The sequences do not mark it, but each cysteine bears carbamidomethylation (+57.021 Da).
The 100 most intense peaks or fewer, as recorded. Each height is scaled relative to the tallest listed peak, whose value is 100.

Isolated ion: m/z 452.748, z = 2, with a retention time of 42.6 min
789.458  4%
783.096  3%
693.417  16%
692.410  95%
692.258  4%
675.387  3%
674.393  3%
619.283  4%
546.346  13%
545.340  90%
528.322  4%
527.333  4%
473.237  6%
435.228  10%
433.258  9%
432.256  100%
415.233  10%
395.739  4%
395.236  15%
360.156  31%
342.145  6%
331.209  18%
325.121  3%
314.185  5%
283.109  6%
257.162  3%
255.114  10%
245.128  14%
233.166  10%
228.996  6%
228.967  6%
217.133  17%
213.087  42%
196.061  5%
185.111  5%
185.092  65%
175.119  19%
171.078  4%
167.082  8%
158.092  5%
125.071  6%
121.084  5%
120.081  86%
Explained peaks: 432.256 = y4, 692.410 = y6, 545.340 = y5, 120.081 = Imm-F, 185.092 = a2, 213.087 = b2, 360.156 = b3, 175.119 = y1, 331.209 = y3, 217.133 = PF-28 internal, 693.417 = y6 isotope, 395.236 = y7^2+, 245.128 = PF internal, 546.346 = y5 isotope, 415.233 = y4-17, 433.258 = y4 isotope, 342.145 = b3-18, 473.237 = b4, 158.092 = y1-17, 121.084 = Imm-F isotope, 314.185 = y3-17, 395.739 = y7^2+ isotope, 789.458 = y7, 527.333 = y5-18, 674.393 = y6-18, 257.162 = y2-17, 675.387 = y6-17
Sequences that fit:
1) DPFLTGVR (confidence 99%)
Molecular formula: C41H65N11O12; Monoisotopic mass: 903.4814 Da; Bond coverage: 6 of 7; Measured neutral mass: 903.481 Da; Residues whose order the peaks leave open: G6-V7

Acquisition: Sample details: organism: Metallosphaera javensis; material: whole cells; treatment: none (host monoculture). Peptides were produced with trypsin as the protease. The instrument was Orbitrap Exploris 480, and the fragmentation method was HCD.